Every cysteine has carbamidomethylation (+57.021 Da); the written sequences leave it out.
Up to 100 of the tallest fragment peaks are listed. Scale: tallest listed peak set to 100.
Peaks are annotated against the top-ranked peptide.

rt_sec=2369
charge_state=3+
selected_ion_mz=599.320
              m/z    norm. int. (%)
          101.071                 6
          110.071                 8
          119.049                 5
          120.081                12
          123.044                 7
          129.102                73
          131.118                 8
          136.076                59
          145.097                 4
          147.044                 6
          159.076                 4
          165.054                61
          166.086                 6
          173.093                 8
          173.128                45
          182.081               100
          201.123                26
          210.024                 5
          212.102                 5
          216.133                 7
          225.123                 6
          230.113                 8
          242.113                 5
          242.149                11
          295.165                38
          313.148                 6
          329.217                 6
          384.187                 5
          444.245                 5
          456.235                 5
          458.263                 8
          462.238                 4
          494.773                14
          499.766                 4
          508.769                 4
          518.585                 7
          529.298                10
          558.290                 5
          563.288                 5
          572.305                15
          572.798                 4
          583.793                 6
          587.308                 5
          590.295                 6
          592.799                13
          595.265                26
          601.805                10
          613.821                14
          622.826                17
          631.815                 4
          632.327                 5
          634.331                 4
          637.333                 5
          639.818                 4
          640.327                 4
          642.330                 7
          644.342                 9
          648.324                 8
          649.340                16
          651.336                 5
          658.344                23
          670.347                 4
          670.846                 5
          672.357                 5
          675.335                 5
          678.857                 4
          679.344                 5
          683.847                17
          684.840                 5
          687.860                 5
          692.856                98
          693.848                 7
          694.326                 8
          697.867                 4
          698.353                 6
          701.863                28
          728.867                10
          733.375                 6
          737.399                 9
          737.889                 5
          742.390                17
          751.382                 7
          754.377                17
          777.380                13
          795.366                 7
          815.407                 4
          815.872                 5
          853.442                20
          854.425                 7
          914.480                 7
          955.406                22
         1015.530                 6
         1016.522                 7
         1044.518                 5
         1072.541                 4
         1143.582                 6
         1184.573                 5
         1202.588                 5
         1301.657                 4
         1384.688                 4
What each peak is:
- immonium Q, 101.071
- immonium Y, 136.076
- internal AT-CO, 145.097
- internal TG, 159.076
- internal AT, 173.093
- a2, 173.128
- y1, 182.081
- b2, 201.123
- internal QT-H2O, 212.102
- internal QT, 230.113
- y2, 295.165
- b3, 329.217
- b4, 458.263
- b9-NH3++, 499.766
- b5, 529.298
- b11-H2O++, 563.288
- b11++, 572.305
- b12-H2O++, 613.821
- b12++, 622.826
- y12++, 634.331
- b13-H2O++, 649.340
- b13++, 658.344
- b14-H2O++, 692.856
- b14++, 701.863
- b15-H2O++, 742.390
- b15++, 751.382
- b8, 914.480
- b9, 1015.530
- b11, 1143.582
- b14-H2O, 1384.688
Peptide call: TVKEAKEQTGATASVIY
Probability correct: 0.99
Next best: none in contention
Modifications: none
Explained intensity: 49%
Bonds covered: 12 of 16
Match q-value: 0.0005
Species: Homo sapiens
Precursor neutral mass: 1794.938 Da
Cleavage: one end was not made by the enzyme
Residues the ladder does not order: T1-V2, K6-Q8, G10-A11

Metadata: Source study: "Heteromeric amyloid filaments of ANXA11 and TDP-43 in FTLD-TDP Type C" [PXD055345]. The sample was sourced from Homo sapiens. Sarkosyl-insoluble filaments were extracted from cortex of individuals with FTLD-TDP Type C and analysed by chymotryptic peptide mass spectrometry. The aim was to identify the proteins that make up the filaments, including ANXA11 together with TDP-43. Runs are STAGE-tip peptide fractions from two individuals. Experimental condition: material: prefrontal cortex, sarkosyl-insoluble filament extract; clinical group: FTLD-TDP type C; extract: sarkosyl-insoluble, chymotrypsin digest; fraction: 3. The proteins were cleaved with chymotrypsin. Precursors were fragmented using HCD; instrument: Q Exactive Plus.